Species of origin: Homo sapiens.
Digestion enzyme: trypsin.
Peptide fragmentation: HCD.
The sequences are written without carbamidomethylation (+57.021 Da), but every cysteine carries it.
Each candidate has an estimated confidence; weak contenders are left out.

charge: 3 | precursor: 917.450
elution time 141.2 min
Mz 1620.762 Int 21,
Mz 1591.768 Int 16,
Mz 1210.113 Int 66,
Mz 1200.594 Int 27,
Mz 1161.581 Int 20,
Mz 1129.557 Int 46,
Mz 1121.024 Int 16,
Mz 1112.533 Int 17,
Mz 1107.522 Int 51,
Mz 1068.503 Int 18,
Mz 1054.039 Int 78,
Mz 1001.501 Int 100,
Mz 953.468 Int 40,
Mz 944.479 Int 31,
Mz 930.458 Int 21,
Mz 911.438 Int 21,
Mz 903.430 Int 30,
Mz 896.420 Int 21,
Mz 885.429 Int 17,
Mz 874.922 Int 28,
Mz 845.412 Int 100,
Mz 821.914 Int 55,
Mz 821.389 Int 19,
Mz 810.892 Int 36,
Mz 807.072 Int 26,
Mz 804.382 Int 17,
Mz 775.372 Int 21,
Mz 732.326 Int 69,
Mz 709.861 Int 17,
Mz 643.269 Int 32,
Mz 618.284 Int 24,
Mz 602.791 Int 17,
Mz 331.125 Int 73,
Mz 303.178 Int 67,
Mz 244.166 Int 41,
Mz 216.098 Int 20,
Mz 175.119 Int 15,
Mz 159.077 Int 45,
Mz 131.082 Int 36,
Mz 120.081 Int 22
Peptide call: SAGDPSQPRPNPPTFAQGVINEADQR isolated at M+1
Confidence in the match: 90%
Modified residues: none; Theoretical neutral mass: 2748.3216 Da; Matched intensity: 81%; Cleavages seen: 17 of 25; From protein: Histone-lysine N-methyltransferase 2D (KMT2D, O14686); Protein positions: 3483-3508; Protein's organism: Homo sapiens
Peak assignments:
Mz 1620.762 Int 21 unassigned,
Mz 1591.768 Int 16 unassigned,
Mz 1210.113 Int 66 y22++,
Mz 1200.594 Int 27 y11,
Mz 1161.581 Int 20 y21++,
Mz 1129.557 Int 46 y10,
Mz 1121.024 Int 16 unassigned,
Mz 1112.533 Int 17 y10-NH3,
Mz 1107.522 Int 51 b11,
Mz 1068.503 Int 18 unassigned,
Mz 1054.039 Int 78 y19++,
Mz 1001.501 Int 100 y9,
Mz 953.468 Int 40 unassigned,
Mz 944.479 Int 31 y8,
Mz 930.458 Int 21 unassigned,
Mz 911.438 Int 21 p-NH3+++,
Mz 903.430 Int 30 b18++,
Mz 896.420 Int 21 b9,
Mz 885.429 Int 17 unassigned,
Mz 874.922 Int 28 b17++,
Mz 845.412 Int 100 y7,
Mz 821.914 Int 55 y15++,
Mz 821.389 Int 19 unassigned,
Mz 810.892 Int 36 b16++,
Mz 807.072 Int 26 unassigned,
Mz 804.382 Int 17 unassigned,
Mz 775.372 Int 21 b15++,
Mz 732.326 Int 69 y6,
Mz 709.861 Int 17 unassigned,
Mz 643.269 Int 32 b7,
Mz 618.284 Int 24 y5,
Mz 602.791 Int 17 b12++,
Mz 331.125 Int 73 b4,
Mz 303.178 Int 67 y2,
Mz 244.166 Int 41 unassigned,
Mz 216.098 Int 20 b3,
Mz 175.119 Int 15 y1,
Mz 159.077 Int 45 b2,
Mz 131.082 Int 36 a2,
Mz 120.081 Int 22 immonium F